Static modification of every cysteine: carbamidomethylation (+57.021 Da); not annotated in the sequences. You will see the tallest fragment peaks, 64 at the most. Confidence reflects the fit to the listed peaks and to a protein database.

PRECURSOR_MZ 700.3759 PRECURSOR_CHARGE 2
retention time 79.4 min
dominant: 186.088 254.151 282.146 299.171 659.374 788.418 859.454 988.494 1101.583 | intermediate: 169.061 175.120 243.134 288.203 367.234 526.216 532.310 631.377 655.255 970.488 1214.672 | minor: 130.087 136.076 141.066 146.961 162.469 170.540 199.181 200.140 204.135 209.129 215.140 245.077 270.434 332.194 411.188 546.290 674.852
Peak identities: 175.120 (y1 +R); 288.203 (y2 +L); 546.290 (y4 +EE); 659.374 (y5 +I); 788.418 (y6 +E); 859.454 (y7 +A); 988.494 (y8 +Q[Deamidated]); 1101.583 (y9 +L); 1214.672 (y10 +L); 186.088 (b2 +AN); 299.171 (b3 +L); 970.488 (y8-H2O); 169.061 (b2-NH3); 282.146 (b3-NH3); 215.140 (internal LQ[Deamidated]-CO); 243.134 (internal LQ[Deamidated])
Rank 1: ANLLQ[Deamidated]AEIEELR, secure, 99%
PTMs: deamidation on Q5; Chemical formula: C60H102N16O22; Theoretical neutral mass: 1398.7355 Da; Error: +1.3 ppm; Explained intensity: 71%; Cleavages seen: 9 of 11; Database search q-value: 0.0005

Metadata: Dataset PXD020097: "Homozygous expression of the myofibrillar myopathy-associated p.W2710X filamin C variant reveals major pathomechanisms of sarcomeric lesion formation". Taxonomy: Mus musculus. The study examines homozygous knock-in mice carrying the myofibrillar myopathy-associated filamin C p.W2711X truncation to uncover mechanisms of sarcomeric lesion formation. Type I and type II fibers were laser-microdissected from soleus muscle of homozygous and wild-type mice and compared by label-free spectral-counting proteomics. The sample: material: soleus muscle fiber sarcoplasm, laser-microdissected; extract: tryptic digest. Proteolysis: trypsin. Source instrument: Q Exactive.